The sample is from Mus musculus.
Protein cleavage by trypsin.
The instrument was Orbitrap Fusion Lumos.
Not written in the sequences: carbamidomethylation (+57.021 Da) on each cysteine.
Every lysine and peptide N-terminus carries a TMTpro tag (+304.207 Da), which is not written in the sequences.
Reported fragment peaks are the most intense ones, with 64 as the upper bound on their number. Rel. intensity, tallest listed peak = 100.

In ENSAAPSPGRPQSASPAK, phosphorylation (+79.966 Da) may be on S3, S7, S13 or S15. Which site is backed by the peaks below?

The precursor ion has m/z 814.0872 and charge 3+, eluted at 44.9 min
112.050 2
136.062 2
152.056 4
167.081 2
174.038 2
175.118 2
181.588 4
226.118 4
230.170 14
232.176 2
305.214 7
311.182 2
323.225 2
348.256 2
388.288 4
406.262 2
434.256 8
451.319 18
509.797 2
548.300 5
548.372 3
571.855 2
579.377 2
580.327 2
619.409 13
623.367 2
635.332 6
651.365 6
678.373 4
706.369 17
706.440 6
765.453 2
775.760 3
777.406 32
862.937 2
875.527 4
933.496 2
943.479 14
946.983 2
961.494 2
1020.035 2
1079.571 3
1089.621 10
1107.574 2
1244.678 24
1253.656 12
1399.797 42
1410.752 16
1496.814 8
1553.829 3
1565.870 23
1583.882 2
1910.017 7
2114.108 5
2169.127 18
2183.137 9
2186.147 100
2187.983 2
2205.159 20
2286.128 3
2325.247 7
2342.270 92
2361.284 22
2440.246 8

Modification at S7 explains b3 at 635.332, b4 at 706.369 and b5 at 777.406; modification at S3 does not. y9^2 at 623.367, y8 at 1089.621 and y11 at 1399.797 will fit S7 but will not fit S13. It is S7, and not S15, that fits y4 at 706.440, y8 at 1089.621 and y11 at 1399.797. The modification is assigned to S7: ENSAAPS(ph)PGRPQSASPAK.

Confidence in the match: secure, 99%
Peaks accounted for: [(451.319, "y1"), (619.409, "y3"), (706.440, "y4"), (1089.621, "y8"), (623.367, "y9^2"), (1399.797, "y11"), (946.983, "y16^2"), (434.256, "b1"), (548.300, "b2"), (635.332, "b3"), (706.369, "b4"), (777.406, "b5"), (1565.870, "y13-H3PO4"), (943.479, "b7-H3PO4"), (1253.656, "b10-H3PO4"), (406.262, "a1"), (678.373, "a4"), (2440.246, "p"), (311.182, "internal PGR"), (305.214, "whole tag")]